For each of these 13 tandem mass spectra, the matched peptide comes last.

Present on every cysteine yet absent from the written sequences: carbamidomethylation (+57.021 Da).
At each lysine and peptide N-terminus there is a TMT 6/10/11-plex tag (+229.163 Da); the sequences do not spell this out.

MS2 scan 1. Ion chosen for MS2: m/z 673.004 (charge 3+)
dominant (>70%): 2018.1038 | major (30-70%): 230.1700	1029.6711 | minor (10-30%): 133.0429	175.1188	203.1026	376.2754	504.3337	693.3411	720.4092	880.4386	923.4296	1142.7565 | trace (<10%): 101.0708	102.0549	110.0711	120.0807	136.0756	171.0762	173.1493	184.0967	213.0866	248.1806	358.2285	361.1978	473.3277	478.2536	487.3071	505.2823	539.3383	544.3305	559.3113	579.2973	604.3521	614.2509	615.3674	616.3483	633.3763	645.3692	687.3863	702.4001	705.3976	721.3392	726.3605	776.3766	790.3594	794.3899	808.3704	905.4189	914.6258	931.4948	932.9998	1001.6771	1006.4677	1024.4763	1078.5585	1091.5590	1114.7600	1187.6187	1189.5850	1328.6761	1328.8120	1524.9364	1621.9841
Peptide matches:
- DFSNTETLCSEQK | 0.99
Measured neutral mass: 2015.990 Da
Residues whose order the peaks leave open: D1-S3
Labelled peaks:
ion	m/z
imm Q	101.0708
imm E	102.0549
imm F	120.0807
imm C(cam)	133.0429
whole tag	230.1700
y1	376.2754
y2-NH3	487.3071
y2	504.3337
b3	579.2973
y3-H2O	615.3674
y3-NH3	616.3483
y3	633.3763
b4	693.3411
y4-H2O	702.4001
y4	720.4092
b5-H2O	776.3766
b5	794.3899
y5	880.4386
b6-H2O	905.4189
b6	923.4296
b7-H2O	1006.4677
b7	1024.4763

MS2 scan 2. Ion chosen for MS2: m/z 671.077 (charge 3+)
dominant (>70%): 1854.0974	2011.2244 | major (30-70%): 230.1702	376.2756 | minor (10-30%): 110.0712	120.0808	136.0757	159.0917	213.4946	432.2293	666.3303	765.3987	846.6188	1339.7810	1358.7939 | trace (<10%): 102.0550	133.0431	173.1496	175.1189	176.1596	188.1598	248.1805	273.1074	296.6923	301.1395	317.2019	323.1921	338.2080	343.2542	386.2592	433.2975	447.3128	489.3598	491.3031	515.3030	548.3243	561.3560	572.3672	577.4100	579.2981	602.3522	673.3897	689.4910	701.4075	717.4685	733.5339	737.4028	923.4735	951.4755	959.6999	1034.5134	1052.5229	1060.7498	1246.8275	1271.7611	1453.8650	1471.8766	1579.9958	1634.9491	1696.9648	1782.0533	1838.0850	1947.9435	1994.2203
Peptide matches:
- SDFSVWTILKK | 0.99
Measured neutral mass: 2010.209 Da
Residues whose order the peaks leave open: none
Labelled peaks:
ion	m/z
imm F	120.0808
imm W	159.0917
whole tag	230.1702
b1	317.2019
y1	376.2756
b2	432.2293
b3	579.2981
b4	666.3303
y2	733.5339
a5	737.4028
b5	765.3987
y3	846.6188
b6	951.4755
y4	959.6999
b7-H2O	1034.5134
b7	1052.5229
y5	1060.7498
y6	1246.8275
y9	1579.9958
prec	2011.2244

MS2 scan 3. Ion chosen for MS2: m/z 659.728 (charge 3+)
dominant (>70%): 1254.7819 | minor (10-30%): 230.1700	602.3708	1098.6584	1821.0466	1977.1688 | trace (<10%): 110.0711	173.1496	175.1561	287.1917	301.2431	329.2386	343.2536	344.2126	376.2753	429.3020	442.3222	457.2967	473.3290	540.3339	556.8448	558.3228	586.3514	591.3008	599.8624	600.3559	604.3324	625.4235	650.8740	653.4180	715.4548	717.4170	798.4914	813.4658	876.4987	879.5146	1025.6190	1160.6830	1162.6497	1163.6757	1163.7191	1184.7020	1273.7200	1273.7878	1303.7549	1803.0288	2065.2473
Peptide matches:
- TMEIPKDSLQK | 0.90
Measured neutral mass: 1976.162 Da
Residues whose order the peaks leave open: T1-E3, P5-D7, S8-Q10
Labelled peaks:
ion	m/z
whole tag	230.1700
y4-NH3++	344.2126
y1	376.2753
b3	591.3008
b7	1273.7200
y7	1273.7878
prec	1977.1688

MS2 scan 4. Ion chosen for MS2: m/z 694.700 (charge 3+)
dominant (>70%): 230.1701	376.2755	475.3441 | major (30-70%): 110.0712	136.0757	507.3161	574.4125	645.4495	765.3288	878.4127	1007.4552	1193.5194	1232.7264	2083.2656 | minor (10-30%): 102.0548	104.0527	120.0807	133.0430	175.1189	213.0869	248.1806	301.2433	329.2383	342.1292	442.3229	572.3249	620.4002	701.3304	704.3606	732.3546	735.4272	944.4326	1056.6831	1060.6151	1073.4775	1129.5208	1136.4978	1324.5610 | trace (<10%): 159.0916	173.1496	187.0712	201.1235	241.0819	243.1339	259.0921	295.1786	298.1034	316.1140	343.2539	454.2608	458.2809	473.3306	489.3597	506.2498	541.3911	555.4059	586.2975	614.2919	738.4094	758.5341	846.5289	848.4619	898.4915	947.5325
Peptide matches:
- EM(ox)SGDLEEGMLAVVK | 0.99
Measured neutral mass: 2081.078 Da
Residues whose order the peaks leave open: E1-M2, S3-D5
Labelled peaks:
ion	m/z
imm E	102.0548
imm M	104.0527
whole tag	230.1701
int EEG-H2O	298.1034
int EEG	316.1140
y1	376.2755
y2	475.3441
b2	506.2498
y3	574.4125
y4	645.4495
b5-CH4SO	701.3304
y5	758.5341
b5	765.3288
b6	878.4127
b7	1007.4552
b9-CH4SO	1129.5208
b8	1136.4978
b9	1193.5194
b10	1324.5610

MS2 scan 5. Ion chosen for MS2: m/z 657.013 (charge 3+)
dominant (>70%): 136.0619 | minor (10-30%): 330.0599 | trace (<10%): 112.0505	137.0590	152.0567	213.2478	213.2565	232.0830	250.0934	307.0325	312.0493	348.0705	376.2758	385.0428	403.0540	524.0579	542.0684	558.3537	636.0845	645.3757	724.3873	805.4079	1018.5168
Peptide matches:
- QTSVCVNVQSCTK | 0.90
Measured neutral mass: 1968.017 Da
Residues whose order the peaks leave open: Q1-V4, V6-N7, V8-Q9, S10-T12
Labelled peaks:
ion	m/z
y1	376.2758
b4	645.3757
y4	724.3873
b5	805.4079
b7	1018.5168

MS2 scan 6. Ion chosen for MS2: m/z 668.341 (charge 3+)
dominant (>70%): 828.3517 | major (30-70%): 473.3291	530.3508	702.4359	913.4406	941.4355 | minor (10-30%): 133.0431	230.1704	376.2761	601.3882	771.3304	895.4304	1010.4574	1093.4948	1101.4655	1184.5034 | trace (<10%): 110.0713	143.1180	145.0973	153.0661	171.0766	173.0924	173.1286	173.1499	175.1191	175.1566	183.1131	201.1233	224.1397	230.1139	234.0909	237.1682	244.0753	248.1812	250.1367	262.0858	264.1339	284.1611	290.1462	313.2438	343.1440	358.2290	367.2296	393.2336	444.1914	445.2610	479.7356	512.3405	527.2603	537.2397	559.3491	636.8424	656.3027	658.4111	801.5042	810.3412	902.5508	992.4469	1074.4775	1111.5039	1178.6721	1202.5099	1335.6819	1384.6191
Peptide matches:
- HCEDGICTVTAGPK | 0.99
Measured neutral mass: 2002.001 Da
Residues whose order the peaks leave open: none
Labelled peaks:
ion	m/z
imm H	110.0713
imm C(cam)	133.0431
int TA-CO	145.0973
int TA	173.0924
int TV-CO	173.1286
int TV-H2O	183.1131
int TV	201.1233
int TAG	230.1139
whole tag	230.1704
int CT-CO	234.0909
y2++	237.1682
int CT-H2O	244.0753
int CT	262.0858
b2++	264.1339
b1	367.2296
y1	376.2761
y2	473.3291
y3-H2O	512.3405
b2	527.2603
y3	530.3508
y4	601.3882
b3	656.3027
y5	702.4359
b4	771.3304
y6	801.5042
b5-H2O	810.3412
b5	828.3517
y7	902.5508
a6	913.4406
b6	941.4355
b7	1101.4655
b8-H2O	1184.5034
b8	1202.5099
b10-H2O	1384.6191

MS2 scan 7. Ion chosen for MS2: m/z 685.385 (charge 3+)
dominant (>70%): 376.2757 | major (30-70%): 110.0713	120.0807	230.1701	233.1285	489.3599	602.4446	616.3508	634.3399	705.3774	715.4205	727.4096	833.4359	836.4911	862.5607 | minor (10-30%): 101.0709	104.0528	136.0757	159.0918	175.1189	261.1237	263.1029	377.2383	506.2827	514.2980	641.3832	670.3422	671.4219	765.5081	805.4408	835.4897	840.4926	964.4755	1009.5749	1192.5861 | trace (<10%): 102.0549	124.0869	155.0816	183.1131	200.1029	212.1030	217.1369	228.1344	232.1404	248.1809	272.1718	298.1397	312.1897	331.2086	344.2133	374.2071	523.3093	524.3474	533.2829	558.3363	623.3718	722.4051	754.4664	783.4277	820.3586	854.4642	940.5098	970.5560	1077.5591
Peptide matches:
- FEQAQMLDPYLIK | 0.99
Measured neutral mass: 2053.133 Da
Residues whose order the peaks leave open: none
Labelled peaks:
ion	m/z
imm Q	101.0709
imm E	102.0549
imm M	104.0528
imm F	120.0807
imm Y	136.0757
int QA	200.1029
whole tag	230.1701
int PY-CO	233.1285
int PY	261.1237
int PYL	374.2071
y1	376.2757
b1	377.2383
y2	489.3599
b2	506.2827
y3	602.4446
b3	634.3399
b4	705.3774
y4	765.5081
a5	805.4408
b5	833.4359
y5	862.5607
b6	964.4755
b7	1077.5591
b8	1192.5861

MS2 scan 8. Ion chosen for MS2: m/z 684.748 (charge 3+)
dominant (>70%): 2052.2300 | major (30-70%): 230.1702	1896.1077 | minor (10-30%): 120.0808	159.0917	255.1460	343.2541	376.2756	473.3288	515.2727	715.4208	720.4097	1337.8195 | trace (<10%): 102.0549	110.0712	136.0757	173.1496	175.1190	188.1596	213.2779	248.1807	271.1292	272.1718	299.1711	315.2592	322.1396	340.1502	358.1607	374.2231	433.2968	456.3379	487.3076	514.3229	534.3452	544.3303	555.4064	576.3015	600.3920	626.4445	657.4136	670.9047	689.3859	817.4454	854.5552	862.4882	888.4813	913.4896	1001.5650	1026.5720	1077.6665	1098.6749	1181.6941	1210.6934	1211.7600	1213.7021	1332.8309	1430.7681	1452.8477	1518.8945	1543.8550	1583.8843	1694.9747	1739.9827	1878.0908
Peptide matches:
- GSLLDFLKGETGK | 0.99
Measured neutral mass: 2051.222 Da
Residues whose order the peaks leave open: G1-S2, G9-E10
Labelled peaks:
ion	m/z
imm E	102.0549
imm F	120.0808
whole tag	230.1702
b2	374.2231
y1	376.2756
y2	433.2968
b3	487.3076
y3	534.3452
b4	600.3920
b5	715.4208
y5	720.4097
b6	862.4882
y6	1077.6665
b8	1332.8309
y8	1337.8195
y9	1452.8477
b10	1518.8945
prec	2052.2300

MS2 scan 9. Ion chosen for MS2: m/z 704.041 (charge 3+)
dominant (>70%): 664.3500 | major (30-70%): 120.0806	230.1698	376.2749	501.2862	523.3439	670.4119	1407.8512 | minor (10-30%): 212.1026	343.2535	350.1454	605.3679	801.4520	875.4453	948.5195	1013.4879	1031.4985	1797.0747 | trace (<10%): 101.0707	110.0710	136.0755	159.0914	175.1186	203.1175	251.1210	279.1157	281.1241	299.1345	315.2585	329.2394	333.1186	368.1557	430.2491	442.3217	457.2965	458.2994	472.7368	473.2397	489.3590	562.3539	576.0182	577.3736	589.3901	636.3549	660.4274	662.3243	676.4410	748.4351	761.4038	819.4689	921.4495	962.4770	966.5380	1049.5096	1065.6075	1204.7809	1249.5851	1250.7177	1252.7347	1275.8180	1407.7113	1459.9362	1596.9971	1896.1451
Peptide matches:
- EAAYPNSSLFMFFK | 0.99
Measured neutral mass: 2109.101 Da
Residues whose order the peaks leave open: E1-A2
Labelled peaks:
ion	m/z
imm F	120.0806
imm Y	136.0755
int PN	212.1026
whole tag	230.1698
int FM-CO	251.1210
int FM	279.1157
int PNS-H2O	281.1241
int PNS	299.1345
y1	376.2749
b2	430.2491
b3	501.2862
y2	523.3439
a4	636.3549
b4	664.3500
y3	670.4119
b5	761.4038
y4	801.4520
b6	875.4453
y5	948.5195
b7	962.4770
b8-H2O	1031.4985
b8	1049.5096

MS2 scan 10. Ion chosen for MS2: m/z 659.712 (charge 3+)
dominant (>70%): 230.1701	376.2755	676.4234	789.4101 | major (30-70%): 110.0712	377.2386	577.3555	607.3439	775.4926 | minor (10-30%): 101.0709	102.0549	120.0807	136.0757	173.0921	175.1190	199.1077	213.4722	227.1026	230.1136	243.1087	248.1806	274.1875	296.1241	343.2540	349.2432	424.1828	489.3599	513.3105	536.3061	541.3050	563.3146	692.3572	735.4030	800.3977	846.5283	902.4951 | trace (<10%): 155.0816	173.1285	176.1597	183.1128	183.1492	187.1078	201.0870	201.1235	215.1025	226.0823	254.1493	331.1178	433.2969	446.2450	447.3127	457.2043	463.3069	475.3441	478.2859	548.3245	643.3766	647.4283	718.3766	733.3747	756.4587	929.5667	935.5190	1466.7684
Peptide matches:
- FTVVVATQLPESTSLR | 0.99
Measured neutral mass: 1976.114 Da
Residues whose order the peaks leave open: T7-Q8, S12-L15
Labelled peaks:
ion	m/z
imm Q	101.0709
imm E	102.0549
imm F	120.0807
int AT-H2O	155.0816
int AT	173.0921
int TV-CO	173.1285
y1	175.1190
int TV-H2O	183.1128
int PE-CO	199.1077
int TV	201.1235
int PE	227.1026
int TQ	230.1136
whole tag	230.1701
a1	349.2432
b1	377.2386
b2	478.2859
y5	563.3146
b3	577.3555
b4	676.4234
y6	692.3572
b5	775.4926
y7	789.4101
b6	846.5283
y8	902.4951
b7-H2O	929.5667

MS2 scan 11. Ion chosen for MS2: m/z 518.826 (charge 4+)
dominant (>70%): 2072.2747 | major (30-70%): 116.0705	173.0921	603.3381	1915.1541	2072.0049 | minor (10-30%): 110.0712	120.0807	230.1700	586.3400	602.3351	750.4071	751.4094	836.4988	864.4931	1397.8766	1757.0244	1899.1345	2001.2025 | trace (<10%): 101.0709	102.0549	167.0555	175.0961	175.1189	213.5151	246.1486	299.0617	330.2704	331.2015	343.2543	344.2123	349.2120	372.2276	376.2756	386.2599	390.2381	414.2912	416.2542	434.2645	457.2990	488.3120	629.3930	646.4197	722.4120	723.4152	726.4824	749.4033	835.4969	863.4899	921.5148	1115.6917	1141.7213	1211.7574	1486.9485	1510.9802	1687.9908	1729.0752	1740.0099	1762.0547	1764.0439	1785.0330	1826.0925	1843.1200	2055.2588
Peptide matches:
- NLELQLKENKR | 0.90
Measured neutral mass: 2071.275 Da
Residues whose order the peaks leave open: L4-E8, N9-K10
Labelled peaks:
ion	m/z
imm Q	101.0709
imm E	102.0549
y1	175.1189
whole tag	230.1700
b1	344.2123
b2	457.2990
b3	586.3400
y3-NH3	629.3930
y3	646.4197
y5-NH3	1115.6917
y8	1486.9485
y10	1729.0752
prec	2072.2747

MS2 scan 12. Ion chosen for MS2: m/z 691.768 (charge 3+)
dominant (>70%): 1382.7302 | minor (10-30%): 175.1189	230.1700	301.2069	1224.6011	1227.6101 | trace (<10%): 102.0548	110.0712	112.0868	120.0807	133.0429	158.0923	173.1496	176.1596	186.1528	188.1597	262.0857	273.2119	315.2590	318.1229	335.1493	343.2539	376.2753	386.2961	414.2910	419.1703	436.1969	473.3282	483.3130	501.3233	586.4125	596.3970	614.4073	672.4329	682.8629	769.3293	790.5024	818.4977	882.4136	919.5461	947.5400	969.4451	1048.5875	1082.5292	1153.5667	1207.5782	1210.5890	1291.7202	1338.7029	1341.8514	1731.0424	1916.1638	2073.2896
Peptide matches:
- IAVLQKTELENK | 0.90
Measured neutral mass: 2072.282 Da
Residues whose order the peaks leave open: V3-E8, L9-N11
Labelled peaks:
ion	m/z
imm E	102.0548
whole tag	230.1700
a1	315.2590
b1	343.2539
y1	376.2753
a2	386.2961
b2	414.2910
b8	1341.8514
y11	1731.0424
prec	2073.2896

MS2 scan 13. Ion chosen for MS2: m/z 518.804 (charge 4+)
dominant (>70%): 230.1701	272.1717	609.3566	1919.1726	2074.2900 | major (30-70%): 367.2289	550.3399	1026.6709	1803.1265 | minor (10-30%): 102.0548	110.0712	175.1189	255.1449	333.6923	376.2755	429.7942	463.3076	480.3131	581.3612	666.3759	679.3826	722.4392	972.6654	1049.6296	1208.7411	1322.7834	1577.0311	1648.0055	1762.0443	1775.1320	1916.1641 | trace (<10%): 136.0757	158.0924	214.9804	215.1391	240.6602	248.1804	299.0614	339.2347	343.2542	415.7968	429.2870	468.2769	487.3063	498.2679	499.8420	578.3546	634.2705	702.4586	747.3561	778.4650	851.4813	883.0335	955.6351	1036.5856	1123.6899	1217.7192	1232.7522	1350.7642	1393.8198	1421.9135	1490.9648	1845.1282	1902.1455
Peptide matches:
- HLEIEKNAESSK | 0.99
Measured neutral mass: 2071.187 Da
Residues whose order the peaks leave open: none
Labelled peaks:
ion	m/z
imm E	102.0548
imm H	110.0712
whole tag	230.1701
b2++	240.6602
a1	339.2347
b1	367.2289
y1	376.2755
y2	463.3076
b2	480.3131
y3	550.3399
a3	581.3612
b3	609.3566
y4	679.3826
b4	722.4392
b5	851.4813
b6	1208.7411
b7	1322.7834
y8	1350.7642
b8	1393.8198

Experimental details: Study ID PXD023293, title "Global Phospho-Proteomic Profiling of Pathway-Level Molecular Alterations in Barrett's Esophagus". Taxonomy: Homo sapiens. Cleaved with trypsin. Mass spectrometer used: Q Exactive HF-X. Peaks come from MaxQuant's processed lists, in which most multiply charged fragments are given as 1+.